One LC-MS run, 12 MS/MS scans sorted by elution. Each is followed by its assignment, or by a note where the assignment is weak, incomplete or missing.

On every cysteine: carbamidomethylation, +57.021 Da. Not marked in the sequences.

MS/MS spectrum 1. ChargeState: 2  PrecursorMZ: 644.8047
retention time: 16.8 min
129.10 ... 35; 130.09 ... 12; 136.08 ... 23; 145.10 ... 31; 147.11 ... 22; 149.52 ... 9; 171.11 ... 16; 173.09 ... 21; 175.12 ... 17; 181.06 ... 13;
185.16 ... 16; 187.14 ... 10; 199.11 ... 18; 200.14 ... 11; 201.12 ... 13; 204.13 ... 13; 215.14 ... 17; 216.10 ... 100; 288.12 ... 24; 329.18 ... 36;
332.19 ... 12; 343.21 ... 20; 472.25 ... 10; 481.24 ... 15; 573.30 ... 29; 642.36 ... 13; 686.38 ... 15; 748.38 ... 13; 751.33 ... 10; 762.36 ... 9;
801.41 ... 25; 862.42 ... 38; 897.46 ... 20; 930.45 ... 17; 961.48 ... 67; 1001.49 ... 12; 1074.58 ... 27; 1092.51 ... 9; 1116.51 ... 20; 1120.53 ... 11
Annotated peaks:
175.12	y1
343.21	y3
472.25	y4
573.30	y5
686.38	y6
801.41	y7
930.45	y8
1001.49	y9
1116.51	y10
173.09	b2
288.12	b3
145.10	a2
Top hit: TADAEDITEPAR [0.99]
PTMs: none | Theoretical neutral mass: 1287.5943 Da | Bonds covered: 9 of 11 | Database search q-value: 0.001

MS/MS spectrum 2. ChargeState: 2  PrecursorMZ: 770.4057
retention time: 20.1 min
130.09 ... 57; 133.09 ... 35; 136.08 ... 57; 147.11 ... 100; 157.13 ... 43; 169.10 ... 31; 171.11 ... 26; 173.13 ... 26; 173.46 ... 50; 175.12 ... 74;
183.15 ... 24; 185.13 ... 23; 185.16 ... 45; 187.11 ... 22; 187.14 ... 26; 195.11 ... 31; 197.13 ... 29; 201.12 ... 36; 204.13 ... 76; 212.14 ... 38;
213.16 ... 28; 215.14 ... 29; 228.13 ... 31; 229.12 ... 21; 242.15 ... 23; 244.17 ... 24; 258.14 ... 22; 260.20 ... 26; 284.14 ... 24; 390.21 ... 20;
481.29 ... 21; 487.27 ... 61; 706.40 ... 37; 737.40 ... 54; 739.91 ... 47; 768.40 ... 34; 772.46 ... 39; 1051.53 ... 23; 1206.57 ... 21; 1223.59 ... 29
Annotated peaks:
147.11	y1
204.13	y2
390.21	y3
487.27	y4
169.10	b2
481.29	b5
706.40	b7
1051.53	b10
130.09	y1-NH3
187.11	y2-NH3
768.40	y7-CH4SO
737.40	prec-CH4SO++
Top hit: APVGRPQPM(+15.99)TPWGK as its M+2 isotope [0.98]
PTMs: oxidation on M9 | Theoretical neutral mass: 1536.7871 Da | Bonds covered: 7 of 13 | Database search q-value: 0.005

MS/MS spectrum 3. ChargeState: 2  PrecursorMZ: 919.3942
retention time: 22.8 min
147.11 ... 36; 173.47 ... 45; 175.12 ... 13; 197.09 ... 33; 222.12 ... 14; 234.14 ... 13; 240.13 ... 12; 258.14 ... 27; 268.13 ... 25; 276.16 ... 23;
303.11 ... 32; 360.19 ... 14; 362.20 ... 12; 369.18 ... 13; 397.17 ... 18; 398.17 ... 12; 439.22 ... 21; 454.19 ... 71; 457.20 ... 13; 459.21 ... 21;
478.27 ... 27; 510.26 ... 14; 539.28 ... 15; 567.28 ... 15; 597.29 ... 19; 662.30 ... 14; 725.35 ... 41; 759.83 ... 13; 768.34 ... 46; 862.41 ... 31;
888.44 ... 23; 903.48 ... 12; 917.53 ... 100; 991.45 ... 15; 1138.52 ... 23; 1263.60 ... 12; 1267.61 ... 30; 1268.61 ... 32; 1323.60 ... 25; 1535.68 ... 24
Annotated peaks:
147.11	y1
276.16	y2
439.22	y3
510.26	y4
597.29	y5
725.35	y7
862.41	y8
991.45	y9
1138.52	y10
1323.60	y12
662.30	y12++
1535.68	y14
768.34	y14++
303.11	b3
258.14	y2-H2O
759.83	y14-NH3++
398.17	int. PDGQ
Top hit: MGNPDGQFEHGASAYEK [0.99]
PTMs: none | Theoretical neutral mass: 1836.7737 Da | Bonds covered: 11 of 16 | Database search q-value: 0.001

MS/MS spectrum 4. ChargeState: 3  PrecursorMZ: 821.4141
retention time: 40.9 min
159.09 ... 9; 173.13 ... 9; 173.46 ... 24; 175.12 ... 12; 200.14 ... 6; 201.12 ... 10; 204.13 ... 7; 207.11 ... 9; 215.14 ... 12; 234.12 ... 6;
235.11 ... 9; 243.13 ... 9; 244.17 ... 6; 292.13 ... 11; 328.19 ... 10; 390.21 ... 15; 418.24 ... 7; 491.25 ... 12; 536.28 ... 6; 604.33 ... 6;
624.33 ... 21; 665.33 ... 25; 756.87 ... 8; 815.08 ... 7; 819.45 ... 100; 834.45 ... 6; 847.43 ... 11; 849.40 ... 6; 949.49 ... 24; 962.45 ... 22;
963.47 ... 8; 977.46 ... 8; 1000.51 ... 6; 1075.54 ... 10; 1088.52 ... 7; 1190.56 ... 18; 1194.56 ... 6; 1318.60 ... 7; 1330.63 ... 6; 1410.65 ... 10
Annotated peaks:
204.13	y2
390.21	y3
624.33	y5
949.49	y8
1330.63	y11
963.47	y17++
243.13	b2
536.28	b5
834.45	b8
756.87	b14++
1000.51	b10-H2O
215.14	a2
815.08	prec-H2O+++
159.09	W immonium
Top hit: ELVGHGIQPSIHEDPEVPHWGK as its M+1 isotope [0.90]
PTMs: none | Theoretical neutral mass: 2460.2186 Da | Bonds covered: 8 of 21 | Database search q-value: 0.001

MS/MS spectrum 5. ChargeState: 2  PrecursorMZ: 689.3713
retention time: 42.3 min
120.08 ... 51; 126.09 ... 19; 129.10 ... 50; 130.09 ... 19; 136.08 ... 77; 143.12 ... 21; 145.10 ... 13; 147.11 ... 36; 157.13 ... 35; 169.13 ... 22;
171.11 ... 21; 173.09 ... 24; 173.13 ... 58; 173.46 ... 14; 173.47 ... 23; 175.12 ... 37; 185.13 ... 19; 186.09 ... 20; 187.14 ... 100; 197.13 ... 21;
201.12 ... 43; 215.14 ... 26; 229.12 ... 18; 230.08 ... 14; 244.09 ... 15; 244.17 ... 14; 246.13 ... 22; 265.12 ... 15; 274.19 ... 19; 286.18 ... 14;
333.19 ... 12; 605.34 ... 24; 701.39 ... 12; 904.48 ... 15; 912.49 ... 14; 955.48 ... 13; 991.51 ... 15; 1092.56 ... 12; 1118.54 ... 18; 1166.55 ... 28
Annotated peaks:
175.12	y1
274.19	y2
605.34	y5
904.48	y8
991.51	y9
201.12	b2
173.13	a2
136.08	Y immonium
Top hit: SINASDLAPAYVR as its M+1 isotope [0.90]
PTMs: none | Theoretical neutral mass: 1375.7096 Da | Bonds covered: 6 of 12 | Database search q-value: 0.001

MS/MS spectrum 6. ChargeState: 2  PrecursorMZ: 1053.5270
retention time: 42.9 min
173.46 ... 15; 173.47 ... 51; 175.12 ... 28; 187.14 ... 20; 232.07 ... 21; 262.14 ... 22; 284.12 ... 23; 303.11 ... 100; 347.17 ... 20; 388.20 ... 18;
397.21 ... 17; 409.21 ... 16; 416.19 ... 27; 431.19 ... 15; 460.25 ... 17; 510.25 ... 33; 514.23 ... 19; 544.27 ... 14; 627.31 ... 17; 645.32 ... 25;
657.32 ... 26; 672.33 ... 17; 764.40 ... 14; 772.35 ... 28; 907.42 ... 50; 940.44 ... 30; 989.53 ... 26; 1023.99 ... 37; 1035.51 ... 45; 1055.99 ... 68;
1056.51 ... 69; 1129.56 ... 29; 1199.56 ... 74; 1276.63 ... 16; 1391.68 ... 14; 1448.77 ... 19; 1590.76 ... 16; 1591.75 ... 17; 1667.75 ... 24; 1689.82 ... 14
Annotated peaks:
1129.56	y10
1276.63	y11
1590.76	y14
1689.82	y15
232.07	b2
303.11	b3
416.19	b4
388.20	a4
Top hit: CAAIVAENFPEAEKEGLEK as its M+1 isotope [0.80]

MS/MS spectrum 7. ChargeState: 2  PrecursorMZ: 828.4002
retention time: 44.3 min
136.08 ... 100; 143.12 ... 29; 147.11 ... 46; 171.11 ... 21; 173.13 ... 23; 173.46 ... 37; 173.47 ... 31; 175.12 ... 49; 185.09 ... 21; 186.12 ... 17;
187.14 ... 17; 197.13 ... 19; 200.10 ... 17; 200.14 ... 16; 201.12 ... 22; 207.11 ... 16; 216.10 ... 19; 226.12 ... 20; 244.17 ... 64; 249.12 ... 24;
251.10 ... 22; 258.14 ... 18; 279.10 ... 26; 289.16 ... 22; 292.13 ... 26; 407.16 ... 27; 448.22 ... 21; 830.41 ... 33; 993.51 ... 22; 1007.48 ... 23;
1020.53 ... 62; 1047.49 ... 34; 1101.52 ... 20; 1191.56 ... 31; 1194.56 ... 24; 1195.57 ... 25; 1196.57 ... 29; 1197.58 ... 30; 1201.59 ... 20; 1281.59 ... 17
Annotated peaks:
175.12	y1
289.16	y3
1047.49	y10
1194.56	y11
1281.59	y12
171.11	b2
143.12	a2
244.17	a3
292.13	int. SFG
1195.57	y11 13C
1196.57	y11 13C2
1197.58	y11 13C3
Top hit: AVTTSFGQVMVEDGGR as its M+2 isotope [0.75]

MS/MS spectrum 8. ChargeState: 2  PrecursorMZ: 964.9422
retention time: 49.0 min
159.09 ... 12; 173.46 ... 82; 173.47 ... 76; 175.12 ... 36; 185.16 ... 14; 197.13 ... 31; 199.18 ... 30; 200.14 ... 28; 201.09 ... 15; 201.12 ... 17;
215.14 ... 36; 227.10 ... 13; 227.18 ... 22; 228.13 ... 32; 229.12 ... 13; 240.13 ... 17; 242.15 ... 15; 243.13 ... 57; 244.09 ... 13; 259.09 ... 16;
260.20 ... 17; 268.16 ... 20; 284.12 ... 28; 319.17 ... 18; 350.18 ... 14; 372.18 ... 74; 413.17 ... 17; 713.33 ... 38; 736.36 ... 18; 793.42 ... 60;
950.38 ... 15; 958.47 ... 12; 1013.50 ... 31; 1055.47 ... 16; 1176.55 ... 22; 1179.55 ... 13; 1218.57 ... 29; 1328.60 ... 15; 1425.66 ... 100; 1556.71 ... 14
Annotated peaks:
175.12	y1
793.42	y7
1013.50	y9
1328.60	y12
1425.66	y13
713.33	y13++
1556.71	y14
243.13	b2
372.18	b3
215.14	a2
201.12	int. LS
259.09	int. EE
284.12	int. PGE
413.17	int. PGEE
Top hit: LEEMPGEEGYPAYLSSR as its M+1 isotope [0.65] or LEEMPGEEGYPTYLGSR as its M+1 isotope [0.25]
The evidence is split between these peptides.

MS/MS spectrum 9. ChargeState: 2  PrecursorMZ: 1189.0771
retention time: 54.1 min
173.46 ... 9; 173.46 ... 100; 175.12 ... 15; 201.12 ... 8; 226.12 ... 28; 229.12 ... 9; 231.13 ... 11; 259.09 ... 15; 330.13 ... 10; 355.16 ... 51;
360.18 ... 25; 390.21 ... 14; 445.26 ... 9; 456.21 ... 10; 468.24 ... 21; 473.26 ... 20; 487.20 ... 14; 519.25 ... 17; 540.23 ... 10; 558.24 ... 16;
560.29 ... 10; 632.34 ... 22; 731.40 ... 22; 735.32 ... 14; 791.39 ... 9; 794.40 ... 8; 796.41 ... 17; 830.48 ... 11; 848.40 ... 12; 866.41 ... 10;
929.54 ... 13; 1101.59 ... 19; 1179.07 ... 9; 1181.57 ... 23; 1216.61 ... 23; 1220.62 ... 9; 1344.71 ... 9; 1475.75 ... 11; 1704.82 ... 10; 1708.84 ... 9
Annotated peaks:
175.12	y1
390.21	y3
519.25	y4
632.34	y5
731.40	y6
830.48	y7
929.54	y8
1101.59	y10
1216.61	y11
1344.71	y12
1475.75	y13
1704.82	y15
229.12	b2
487.20	b4
558.24	b5
540.23	b5-H2O
201.12	a2
1179.07	prec-H2O++
330.13	int. EEA
Top hit: EVEEAIDNMKDGDVVVLENTR as its M+2 isotope [0.99]
PTMs: none | Theoretical neutral mass: 2374.1322 Da | Bonds covered: 15 of 20 | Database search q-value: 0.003

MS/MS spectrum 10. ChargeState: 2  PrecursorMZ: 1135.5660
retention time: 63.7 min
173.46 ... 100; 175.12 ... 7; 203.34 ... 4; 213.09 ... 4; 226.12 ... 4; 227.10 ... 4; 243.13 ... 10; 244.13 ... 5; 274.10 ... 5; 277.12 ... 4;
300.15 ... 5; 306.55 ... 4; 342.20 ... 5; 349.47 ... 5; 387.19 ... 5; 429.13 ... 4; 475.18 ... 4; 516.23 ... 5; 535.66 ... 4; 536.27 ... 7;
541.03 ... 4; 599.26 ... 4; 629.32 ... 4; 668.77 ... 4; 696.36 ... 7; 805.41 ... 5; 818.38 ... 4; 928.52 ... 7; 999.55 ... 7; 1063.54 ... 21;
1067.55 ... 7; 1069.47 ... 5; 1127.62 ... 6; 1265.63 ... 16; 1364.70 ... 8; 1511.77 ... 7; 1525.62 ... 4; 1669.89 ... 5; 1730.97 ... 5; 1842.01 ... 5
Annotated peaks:
696.36	y6
1063.54	y10
1265.63	y12
1364.70	y13
1511.77	y14
243.13	b2
516.23	b5
629.32	b6
274.10	int. TGD
300.15	int. TTP
387.19	int. TGDL
Top hit: LETGDLEFVTTPGNVGTYEVK as its M+1 isotope [0.90]
PTMs: none | Theoretical neutral mass: 2268.1162 Da | Bonds covered: 8 of 20 | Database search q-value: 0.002

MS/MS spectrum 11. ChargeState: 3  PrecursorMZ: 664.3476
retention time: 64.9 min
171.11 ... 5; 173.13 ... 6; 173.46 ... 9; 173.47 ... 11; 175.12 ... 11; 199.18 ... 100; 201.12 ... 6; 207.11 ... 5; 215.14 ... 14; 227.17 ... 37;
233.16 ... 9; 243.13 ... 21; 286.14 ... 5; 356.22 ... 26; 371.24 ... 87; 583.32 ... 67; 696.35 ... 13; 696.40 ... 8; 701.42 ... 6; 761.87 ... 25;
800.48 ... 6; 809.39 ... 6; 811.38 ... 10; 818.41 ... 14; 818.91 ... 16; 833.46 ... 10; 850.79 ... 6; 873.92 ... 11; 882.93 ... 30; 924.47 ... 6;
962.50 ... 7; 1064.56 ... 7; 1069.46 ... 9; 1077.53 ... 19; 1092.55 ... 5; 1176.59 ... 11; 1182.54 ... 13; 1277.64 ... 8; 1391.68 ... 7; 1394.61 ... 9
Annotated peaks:
175.12	y1
371.24	y3
583.32	y5
696.40	y6
227.17	b2
356.22	b3
199.18	a2
171.11	int. AV
215.14	int. LE-CO
243.13	int. LE
286.14	int. DAV
Top hit: ILELM(+15.99)DAVDNYIPDPVR as its M+2 isotope [0.70]

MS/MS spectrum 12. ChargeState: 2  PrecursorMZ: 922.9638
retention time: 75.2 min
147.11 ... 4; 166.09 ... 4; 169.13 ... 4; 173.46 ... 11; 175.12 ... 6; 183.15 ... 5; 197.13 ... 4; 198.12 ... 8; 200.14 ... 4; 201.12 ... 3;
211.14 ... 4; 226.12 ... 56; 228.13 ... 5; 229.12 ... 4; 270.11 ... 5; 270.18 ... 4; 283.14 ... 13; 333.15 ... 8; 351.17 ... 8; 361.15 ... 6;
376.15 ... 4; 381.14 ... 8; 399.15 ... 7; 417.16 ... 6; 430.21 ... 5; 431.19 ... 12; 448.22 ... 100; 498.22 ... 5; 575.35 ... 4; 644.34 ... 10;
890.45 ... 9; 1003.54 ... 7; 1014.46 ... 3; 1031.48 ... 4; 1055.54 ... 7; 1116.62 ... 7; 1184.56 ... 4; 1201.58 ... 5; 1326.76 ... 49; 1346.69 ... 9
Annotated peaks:
166.09	y1
351.17	y3
448.22	y4
644.34	y6
1031.48	b10
1201.58	b12
333.15	y3-H2O
430.21	y4-H2O
431.19	y4-NH3
1014.46	b10-NH3
1184.56	b12-NH3
283.14	int. PQG
Top hit: GANLAEM(+15.99)TNLGLPVPQGF [0.45] or GANLAEM(+15.99)TNIGLPVPQGF [0.45]
The I/L forms fit the peaks equally well.

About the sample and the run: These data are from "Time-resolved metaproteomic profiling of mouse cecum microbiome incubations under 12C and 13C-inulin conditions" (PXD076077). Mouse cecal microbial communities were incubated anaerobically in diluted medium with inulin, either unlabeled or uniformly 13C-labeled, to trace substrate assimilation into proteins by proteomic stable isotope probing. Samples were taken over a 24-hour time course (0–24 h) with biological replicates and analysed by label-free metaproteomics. Proteins were cut into peptides with trypsin. Fragmentation was carried out by HCD, with Orbitrap Fusion as the instrument.